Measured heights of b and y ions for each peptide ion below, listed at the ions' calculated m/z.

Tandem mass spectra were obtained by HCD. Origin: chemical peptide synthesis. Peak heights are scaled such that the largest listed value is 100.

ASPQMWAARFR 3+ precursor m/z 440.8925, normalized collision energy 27
159.076;11 [b2], 175.119;2 [y1],
310.685;1 [y5++], 403.725;6 [y6++],
469.245;29 [y7++], 533.274;39 [y8++],
573.779;2 [b10++], 581.801;100 [y9++],
625.317;4 [y10++]

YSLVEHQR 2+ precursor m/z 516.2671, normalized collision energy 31
175.119;13 [y1], 251.103;32 [b2],
285.143;4 [y4++], 303.178;16 [y2],
334.677;22 [y5++], 364.187;11 [b3],
391.219;43 [y6++], 434.735;46 [y7++],
440.236;45 [y3], 463.255;2 [b4],
569.279;98 [y4], 668.347;100 [y5],
729.357;2 [b6], 781.432;65 [y6],
868.464;56 [y7]

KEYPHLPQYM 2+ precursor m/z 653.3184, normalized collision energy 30
150.058;20 [y1], 258.145;7 [b2],
313.122;40 [y2], 328.164;6 [b5++],
384.706;10 [b6++], 421.208;24 [b3],
433.232;7 [b7++], 441.180;4 [y3],
497.261;50 [b8++], 518.261;4 [b4],
538.233;83 [y4], 578.793;24 [b9++],
651.317;15 [y5], 655.320;18 [b5],
768.404;100 [b6], 788.376;7 [y6],
885.429;17 [y7], 993.515;33 [b8],
1048.492;9 [y8], 1156.579;4 [b9],
1177.535;5 [y9]

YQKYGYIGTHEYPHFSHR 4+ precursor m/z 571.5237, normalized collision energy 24
175.119;9 [y1], 292.129;32 [b2],
390.699;5 [y6++], 399.210;9 [y3],
403.856;6 [y9+++], 420.224;2 [b3],
437.539;2 [y10+++], 456.546;10 [y11+++],
472.230;5 [y7++], 494.241;5 [y12+++],
536.752;2 [y8++], 546.278;18 [y4],
548.595;3 [y13+++], 567.602;7 [y14+++],
579.939;13 [b14+++], 605.281;13 [y9++],
606.296;2 [b10++], 621.957;37 [y15+++],
628.962;5 [b15+++], 664.655;100 [y16+++],
683.337;2 [y5], 684.316;34 [y11++],
703.659;7 [b17+++], 707.341;8 [y17+++],
740.858;6 [y12++], 752.349;2 [b12++],
780.390;5 [y6], 800.875;2 [b13++],
803.372;2 [b6], 850.900;2 [y14++],
869.405;3 [b14++], 932.432;2 [y15++]

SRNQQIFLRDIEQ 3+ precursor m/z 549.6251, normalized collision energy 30
147.076;50 [y1], 243.625;7 [b4++],
276.119;3 [y2], 307.654;15 [b5++],
358.183;3 [b3], 364.196;4 [b6++],
437.730;1 [b7++], 486.242;9 [b4],
572.323;4 [b9++], 614.300;32 [b5],
629.836;38 [b10++], 660.331;6 [y5],
686.378;23 [b11++], 727.385;11 [b6],
750.900;100 [b12++], 773.415;14 [y6],
874.453;2 [b7], 920.484;29 [y7],
1033.568;5 [y8]

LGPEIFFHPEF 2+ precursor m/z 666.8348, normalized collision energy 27
166.086;2 [y1], 171.113;3 [b2],
268.166;1 [b3], 392.182;23 [y3],
397.208;11 [b4], 510.292;5 [b5],
529.241;8 [y4], 581.782;100 [y9++],
584.295;2 [b10++], 610.293;12 [y10++],
657.361;2 [b6], 676.309;11 [y5],
823.377;35 [y6], 936.461;23 [y7],
941.488;5 [b8], 1065.504;10 [y8],
1162.557;6 [y9], 1219.578;10 [y10]

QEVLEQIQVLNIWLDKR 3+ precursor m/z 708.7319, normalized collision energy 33
175.119;30 [y1], 258.108;67 [b2],
303.214;99 [y2], 357.177;27 [b3],
359.206;5 [y5++], 415.748;4 [y6++],
418.241;17 [y3], 470.261;13 [b4],
472.769;10 [y7++], 529.311;16 [y8++],
531.325;34 [y4], 578.846;18 [y9++],
599.304;5 [b5], 642.875;28 [y10++],
699.417;33 [y11++], 717.404;100 [y5],
727.362;23 [b6], 763.446;20 [y12++],
827.967;43 [y13++], 830.488;29 [y6],
840.446;14 [b7], 884.509;39 [y14++],
934.044;15 [y15++], 944.531;99 [y7],
998.565;4 [y16++], 1057.615;96 [y8],
1156.684;45 [y9], 1284.742;47 [y10],
1397.826;11 [y11]

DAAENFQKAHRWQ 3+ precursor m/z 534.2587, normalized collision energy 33
147.076;16 [y1], 187.071;70 [b2],
258.108;13 [b3], 313.662;2 [y4++],
333.156;5 [y2], 349.180;2 [y5++],
387.151;1 [b4], 413.228;5 [y6++],
477.257;6 [y7++], 489.257;17 [y3],
550.791;19 [y8++], 607.812;47 [y9++],
626.316;26 [y4], 634.810;6 [b11++],
672.334;54 [y10++], 697.353;30 [y5],
707.852;100 [y11++], 743.371;5 [y12++],
825.448;14 [y6], 953.506;7 [y7],
1100.575;2 [y8]

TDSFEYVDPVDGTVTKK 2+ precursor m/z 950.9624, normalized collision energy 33
147.113;3 [y1], 217.082;19 [b2],
275.208;4 [y2], 304.114;24 [b3],
376.255;11 [y3], 451.182;6 [b4],
472.774;3 [y9++], 475.324;6 [y4],
530.288;1 [y10++], 576.372;3 [y5],
580.225;16 [b5], 633.393;36 [y6],
743.288;10 [b6], 748.420;13 [y7],
799.409;3 [y14++], 842.357;3 [b7],
847.488;3 [y8], 944.541;100 [y9],
957.384;3 [b8], 1059.568;49 [y10],
1158.636;28 [y11], 1321.700;22 [y12],
1450.742;9 [y13]

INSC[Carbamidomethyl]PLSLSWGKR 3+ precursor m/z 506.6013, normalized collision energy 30
175.119;9 [y1], 228.134;24 [b2],
273.661;1 [y4++], 315.166;16 [b3],
317.177;5 [y5++], 360.235;11 [y3],
373.719;2 [y6++], 417.235;6 [y7++],
473.777;7 [y8++], 475.197;3 [b4],
522.303;100 [y9++], 546.315;15 [y4],
572.250;3 [b5], 602.319;24 [y10++],
633.347;34 [y5], 645.835;31 [y11++],
685.334;4 [b6], 702.856;40 [y12++],
746.431;15 [y6], 833.463;44 [y7],
946.547;10 [y8], 1043.600;82 [y9],
1203.630;3 [y10]

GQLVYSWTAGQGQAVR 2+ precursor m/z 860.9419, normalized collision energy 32
175.119;15 [y1], 186.087;87 [b2],
274.187;5 [y2], 299.171;89 [b3],
345.224;8 [y3], 398.240;15 [b4],
473.283;3 [y4], 530.305;16 [y5],
561.303;3 [b5], 648.335;2 [b6],
658.363;6 [y6], 662.326;1 [y12++],
715.385;40 [y7], 786.422;39 [y8],
834.414;2 [b7], 887.469;57 [y9],
1073.549;43 [y10], 1160.581;74 [y11],
1323.644;100 [y12], 1422.712;21 [y13],
1535.797;6 [y14]